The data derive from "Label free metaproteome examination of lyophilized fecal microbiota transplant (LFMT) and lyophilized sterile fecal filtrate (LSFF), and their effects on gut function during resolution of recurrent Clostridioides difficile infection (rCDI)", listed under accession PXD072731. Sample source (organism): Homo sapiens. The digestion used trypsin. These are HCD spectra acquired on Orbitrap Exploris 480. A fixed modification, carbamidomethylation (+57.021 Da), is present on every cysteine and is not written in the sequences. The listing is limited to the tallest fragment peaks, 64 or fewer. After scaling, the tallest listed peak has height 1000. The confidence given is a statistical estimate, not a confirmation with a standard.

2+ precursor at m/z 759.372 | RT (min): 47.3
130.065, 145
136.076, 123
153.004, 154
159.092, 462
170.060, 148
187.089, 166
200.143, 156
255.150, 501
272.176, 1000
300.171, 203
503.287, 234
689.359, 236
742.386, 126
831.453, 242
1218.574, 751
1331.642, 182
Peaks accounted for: 503.287 y4 | 689.359 y5 | 1218.574 y11 | 1331.642 y12 | 300.171 b2 | 742.386 y6-H2O | 272.176 a2 | 159.092 immonium W
Best match: WLGDNTAAWDQLK (90%)
PTMs: none
Formula: C69H100N18O21
Taxon: Homo sapiens
Neutral mass: 1516.729 Da
Cleavage: one end was not made by the enzyme